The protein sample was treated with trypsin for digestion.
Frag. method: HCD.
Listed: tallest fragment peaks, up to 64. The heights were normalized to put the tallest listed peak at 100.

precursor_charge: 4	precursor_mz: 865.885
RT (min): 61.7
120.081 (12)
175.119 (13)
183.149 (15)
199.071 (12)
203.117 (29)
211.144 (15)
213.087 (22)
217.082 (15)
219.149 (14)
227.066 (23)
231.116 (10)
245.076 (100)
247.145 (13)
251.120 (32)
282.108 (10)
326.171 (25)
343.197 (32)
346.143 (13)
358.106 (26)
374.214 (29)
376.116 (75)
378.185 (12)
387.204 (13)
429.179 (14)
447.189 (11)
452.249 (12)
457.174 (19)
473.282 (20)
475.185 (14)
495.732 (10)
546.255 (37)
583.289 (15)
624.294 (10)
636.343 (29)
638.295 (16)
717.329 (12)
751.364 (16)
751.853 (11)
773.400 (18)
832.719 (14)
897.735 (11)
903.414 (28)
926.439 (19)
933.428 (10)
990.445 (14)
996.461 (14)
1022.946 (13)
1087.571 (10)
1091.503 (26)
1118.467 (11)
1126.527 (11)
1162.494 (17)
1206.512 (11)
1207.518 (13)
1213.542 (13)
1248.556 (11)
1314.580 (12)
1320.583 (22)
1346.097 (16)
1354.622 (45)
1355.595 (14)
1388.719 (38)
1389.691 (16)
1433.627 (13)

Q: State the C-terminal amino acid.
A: That is arginine (R).

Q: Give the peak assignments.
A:
ion	m/z
imm(F)	120.081
y1	175.119
int(PD)	213.087
a2	217.082
int(VF-CO)	219.149
b2-H2O	227.066
int(MV)	231.116
b2	245.076
int(VF)	247.145
int(DMV)	346.143
b3-H2O	358.106
y4	374.214
b3	376.116
int(MVF)	378.185
y7(2+)	387.204
a4	447.189
b4-H2O	457.174
y5	473.282
b4	475.185
y9(2+)	495.732
y10(2+)	546.255
y6	636.343
y13(2+)	717.329
y19(3+)	751.364
y7	773.400
y21(3+)	832.719
y23(3+)	903.414
y8	933.428
y9	990.445
y10	1091.503
y11	1206.512
y11 13C	1207.518
y12	1320.583
y23-NH3(2+)	1346.097
y23(2+)	1354.622

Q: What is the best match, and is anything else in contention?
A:
- EDMVFMPDEDERKEYILNDTGC[Carbamidomethyl]HYVGAAR [99%]

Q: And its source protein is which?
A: Protein-glutamine gamma-glutamyltransferase 4 (TGM4, P49221), residues 144 to 172.

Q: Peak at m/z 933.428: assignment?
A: At m/z 933.428 the ion is y8, which denotes the last 8 residues (CHYVGAAR), charge 1+.